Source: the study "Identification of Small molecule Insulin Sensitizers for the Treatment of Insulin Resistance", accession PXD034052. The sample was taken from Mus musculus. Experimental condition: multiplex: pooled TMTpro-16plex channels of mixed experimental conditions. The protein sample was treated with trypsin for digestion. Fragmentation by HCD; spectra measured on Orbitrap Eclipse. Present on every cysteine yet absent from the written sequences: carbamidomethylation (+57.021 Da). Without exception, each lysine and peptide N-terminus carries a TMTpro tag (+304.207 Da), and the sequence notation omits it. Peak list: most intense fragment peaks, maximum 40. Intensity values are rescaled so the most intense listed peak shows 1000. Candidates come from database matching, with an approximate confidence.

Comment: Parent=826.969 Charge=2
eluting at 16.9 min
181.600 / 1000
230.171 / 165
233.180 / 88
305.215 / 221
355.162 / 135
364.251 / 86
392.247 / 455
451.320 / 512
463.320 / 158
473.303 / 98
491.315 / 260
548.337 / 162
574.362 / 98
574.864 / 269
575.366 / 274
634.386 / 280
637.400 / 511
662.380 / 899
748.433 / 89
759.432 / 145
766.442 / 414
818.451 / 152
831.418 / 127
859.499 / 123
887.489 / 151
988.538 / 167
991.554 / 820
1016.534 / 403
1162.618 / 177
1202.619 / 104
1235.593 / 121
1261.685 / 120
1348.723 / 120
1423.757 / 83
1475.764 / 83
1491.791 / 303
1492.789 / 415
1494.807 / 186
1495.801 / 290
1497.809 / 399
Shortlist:
* SVGNPQEWK (prob. 99%)
Modifications: only the fixed ones; Chemical formula: C62[13C]14H119N15[15N]4O21; Bond coverage: 8 of 8; Organism: Mus musculus; Neutral mass: 1651.923 Da
Peak identities: 305.215 -> tag ion, 355.162 -> int. PQE, 364.251 -> a1, 392.247 -> b1, 451.320 -> y1, 463.320 -> a2, 473.303 -> b2-H2O, 491.315 -> b2, 548.337 -> b3, 634.386 -> a4, 637.400 -> y2, 662.380 -> b4, 748.433 -> y3-H2O, 759.432 -> b5, 766.442 -> y3, 818.451 -> precursor-NH3^2, 859.499 -> a6, 887.489 -> b6, 988.538 -> a7, 991.554 -> y5, 1016.534 -> b7, 1162.618 -> y7, 1202.619 -> b8, 1261.685 -> y8